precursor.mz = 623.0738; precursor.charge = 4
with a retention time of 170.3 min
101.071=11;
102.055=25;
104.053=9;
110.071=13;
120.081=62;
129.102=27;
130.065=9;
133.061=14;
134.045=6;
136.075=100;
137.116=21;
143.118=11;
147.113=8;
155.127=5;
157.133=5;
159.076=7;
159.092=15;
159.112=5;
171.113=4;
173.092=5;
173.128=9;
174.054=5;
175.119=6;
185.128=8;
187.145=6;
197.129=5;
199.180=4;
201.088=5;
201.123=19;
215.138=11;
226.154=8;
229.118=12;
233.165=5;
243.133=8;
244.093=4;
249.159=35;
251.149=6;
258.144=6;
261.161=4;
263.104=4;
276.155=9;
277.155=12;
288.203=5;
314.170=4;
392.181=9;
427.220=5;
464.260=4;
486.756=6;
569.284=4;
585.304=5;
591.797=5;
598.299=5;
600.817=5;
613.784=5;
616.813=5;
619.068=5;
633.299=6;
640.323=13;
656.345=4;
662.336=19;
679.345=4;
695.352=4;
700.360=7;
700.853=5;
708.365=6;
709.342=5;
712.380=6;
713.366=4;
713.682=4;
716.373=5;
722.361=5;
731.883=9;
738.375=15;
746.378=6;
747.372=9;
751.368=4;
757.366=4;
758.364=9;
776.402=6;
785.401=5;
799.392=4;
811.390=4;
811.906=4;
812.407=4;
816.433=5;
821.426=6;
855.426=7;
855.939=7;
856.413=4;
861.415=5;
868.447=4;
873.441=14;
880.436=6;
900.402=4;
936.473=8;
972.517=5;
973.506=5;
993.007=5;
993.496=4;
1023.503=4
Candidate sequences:
1) YLDIPKMLDAEDIVGTARPDEK	99%
PTMs: none
Monoisotopic mass: 2488.2519 Da
Precursor mass error: +5.7 ppm
Intensity explained: 41%
Protein's organism: Homo sapiens
Neutral mass: 2488.266 Da
Fragment ions: immonium E 102.06, immonium M 104.05, y1-18 129.10, immonium Y 136.08, y1 147.11, a2 249.16, y2-18 258.14, y2 276.16, b2 277.16, b3 392.18, y9(2+) 486.76, int. PKMLD 585.30, y11(2+) 600.82, int. PKMLDA 656.35, y18(3+) 662.34, b19(3+) 700.36, y13(2+) 700.85, y20(3+) 738.38, y14(2+) 758.36, y7-17 799.39, y7 816.43, y8-18 855.43, y8-17 856.41, y8 873.44, y16(2+) 880.44, y9 972.52, y18(2+) 993.01

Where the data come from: Sample: Homo sapiens. Recorded for this sample: material: prostate tissue (FFPE radical prostatectomy); extract: whole cell protein extract, SAX fractionated; method: Super-SILAC spike-in reference, Q Exactive. Protease for the digest: trypsin. Spectra were acquired by HCD fragmentation.